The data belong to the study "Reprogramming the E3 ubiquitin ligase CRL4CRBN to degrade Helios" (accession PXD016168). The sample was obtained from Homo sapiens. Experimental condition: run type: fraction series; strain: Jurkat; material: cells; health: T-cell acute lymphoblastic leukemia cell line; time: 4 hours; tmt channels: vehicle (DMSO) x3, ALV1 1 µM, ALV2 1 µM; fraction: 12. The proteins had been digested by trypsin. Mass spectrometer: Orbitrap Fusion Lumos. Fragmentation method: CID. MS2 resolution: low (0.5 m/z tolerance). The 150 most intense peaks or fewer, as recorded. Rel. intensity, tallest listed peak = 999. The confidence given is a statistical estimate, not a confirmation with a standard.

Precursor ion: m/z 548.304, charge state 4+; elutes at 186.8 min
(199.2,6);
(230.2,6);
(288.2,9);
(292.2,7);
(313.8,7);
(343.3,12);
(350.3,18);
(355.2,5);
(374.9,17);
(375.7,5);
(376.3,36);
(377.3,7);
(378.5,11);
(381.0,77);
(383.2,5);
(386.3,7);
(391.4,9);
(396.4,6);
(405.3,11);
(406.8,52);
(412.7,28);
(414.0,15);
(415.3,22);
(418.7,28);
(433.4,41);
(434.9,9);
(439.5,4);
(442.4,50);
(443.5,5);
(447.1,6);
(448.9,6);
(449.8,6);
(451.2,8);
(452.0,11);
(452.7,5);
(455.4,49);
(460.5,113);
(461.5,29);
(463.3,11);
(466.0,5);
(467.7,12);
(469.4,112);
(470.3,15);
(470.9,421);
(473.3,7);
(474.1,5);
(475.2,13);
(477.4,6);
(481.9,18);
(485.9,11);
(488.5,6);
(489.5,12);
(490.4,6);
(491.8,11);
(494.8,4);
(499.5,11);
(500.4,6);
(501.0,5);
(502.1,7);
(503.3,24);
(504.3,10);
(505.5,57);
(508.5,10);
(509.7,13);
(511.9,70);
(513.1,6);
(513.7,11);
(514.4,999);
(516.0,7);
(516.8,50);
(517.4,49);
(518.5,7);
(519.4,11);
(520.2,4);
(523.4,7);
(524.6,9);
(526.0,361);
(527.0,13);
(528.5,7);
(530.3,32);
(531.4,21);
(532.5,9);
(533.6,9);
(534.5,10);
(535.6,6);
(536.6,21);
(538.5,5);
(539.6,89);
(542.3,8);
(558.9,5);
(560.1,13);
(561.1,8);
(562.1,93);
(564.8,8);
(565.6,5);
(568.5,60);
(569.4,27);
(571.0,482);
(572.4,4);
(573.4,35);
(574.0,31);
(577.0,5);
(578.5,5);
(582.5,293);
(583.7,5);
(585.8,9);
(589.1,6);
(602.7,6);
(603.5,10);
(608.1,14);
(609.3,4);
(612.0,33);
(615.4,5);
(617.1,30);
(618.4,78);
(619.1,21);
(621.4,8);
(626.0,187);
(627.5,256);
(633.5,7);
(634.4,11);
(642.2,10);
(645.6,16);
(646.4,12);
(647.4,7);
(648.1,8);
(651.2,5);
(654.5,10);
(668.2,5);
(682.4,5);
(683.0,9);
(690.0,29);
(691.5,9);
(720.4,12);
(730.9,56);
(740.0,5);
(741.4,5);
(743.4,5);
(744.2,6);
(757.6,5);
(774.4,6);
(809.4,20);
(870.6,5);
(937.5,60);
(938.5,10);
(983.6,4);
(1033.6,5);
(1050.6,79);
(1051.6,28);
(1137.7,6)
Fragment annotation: [(376.3, "y1"), (406.8, "y5++"), (442.4, "y6++"), (470.9, "y7++"), (514.4, "y8++"), (571.0, "y9++"), (627.5, "y10++"), (937.5, "b7"), (469.4, "b7++"), (1050.6, "b8"), (526.0, "b8++"), (582.5, "b9++"), (626.0, "b10++"), (690.0, "b12++"), (573.4, "b9-H2O++"), (562.1, "y9-H2O++ or b15-H2O+++"), (377.3, "y1 isotope"), (938.5, "b7 isotope"), (1051.6, "b8 isotope")]
Assignment: TFHIFYQLLSGAGEHLK(+229.16) (prob. 99%)
PTMs: a TMT 6/10/11-plex tag on K17 | Protein: Myosin-10 (MYH10, P35580)